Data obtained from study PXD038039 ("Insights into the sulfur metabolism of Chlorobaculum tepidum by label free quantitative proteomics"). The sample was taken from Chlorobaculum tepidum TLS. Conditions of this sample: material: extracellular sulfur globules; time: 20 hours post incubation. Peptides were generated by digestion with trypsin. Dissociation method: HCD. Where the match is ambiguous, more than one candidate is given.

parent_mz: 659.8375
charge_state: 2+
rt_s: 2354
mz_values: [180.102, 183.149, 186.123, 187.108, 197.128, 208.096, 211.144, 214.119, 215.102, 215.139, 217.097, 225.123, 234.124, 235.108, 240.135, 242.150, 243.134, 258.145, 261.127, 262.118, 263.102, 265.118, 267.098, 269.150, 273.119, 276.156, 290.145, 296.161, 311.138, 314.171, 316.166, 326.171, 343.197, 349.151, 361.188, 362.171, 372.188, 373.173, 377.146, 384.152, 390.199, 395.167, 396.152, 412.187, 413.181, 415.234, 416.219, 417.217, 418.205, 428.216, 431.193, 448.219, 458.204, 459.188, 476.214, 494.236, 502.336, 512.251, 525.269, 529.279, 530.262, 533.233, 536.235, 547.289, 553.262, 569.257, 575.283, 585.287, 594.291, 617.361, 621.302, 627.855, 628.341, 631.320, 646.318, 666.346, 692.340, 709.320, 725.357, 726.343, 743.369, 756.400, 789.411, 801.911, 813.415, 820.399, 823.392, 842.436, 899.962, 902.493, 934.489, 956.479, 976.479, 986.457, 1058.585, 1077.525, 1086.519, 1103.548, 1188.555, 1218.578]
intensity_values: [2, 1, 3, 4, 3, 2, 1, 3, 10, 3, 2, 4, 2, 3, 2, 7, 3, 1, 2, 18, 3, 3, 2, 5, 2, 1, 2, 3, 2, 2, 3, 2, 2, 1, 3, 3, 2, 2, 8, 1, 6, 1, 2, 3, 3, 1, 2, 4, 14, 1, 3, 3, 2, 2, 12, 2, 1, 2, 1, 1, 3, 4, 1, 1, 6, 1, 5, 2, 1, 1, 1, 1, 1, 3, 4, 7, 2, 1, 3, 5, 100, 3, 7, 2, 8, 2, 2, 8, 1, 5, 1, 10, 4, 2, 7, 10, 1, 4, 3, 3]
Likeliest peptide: IQTYFLYNEK
Estimated confidence: 0.99
Elemental formula: C63H91N13O18 | Monoisotopic mass: 1317.6605 Da | Mass error: -0.0 ppm | Cleavages seen: 7 of 9 | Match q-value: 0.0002 | From protein: Glycogen synthase (glgA, Q8KAY6) | Location: 91-100 | Organism: Chlorobaculum tepidum | Observed mass: 1317.660 Da
Explained peaks: {"1077.525": "y8", "813.415": "y6", "242.150": "b2", "666.346": "y5", "390.199": "y3", "553.262": "y4", "976.479": "y7", "225.123": "b2-NH3", "530.262": "y8-H2O(2+)", "1188.555": "y9-NH3", "372.188": "y3-H2O", "343.197": "b3", "326.171": "b3-NH3", "373.173": "y3-NH3", "594.291": "y9-H2O(2+)", "258.145": "y2-H2O", "536.235": "y4-NH3", "276.156": "y2"}
Likely interfering peptide: VDFNVPLDQDR (2+), giving b2 215.102, y2 290.145, b3 362.171, y3 418.205, b4 476.214, y4 533.233, b5 575.283, y5 646.318, y6 743.369, y7 842.436, y8 956.479, y9 1103.548, y10 1218.578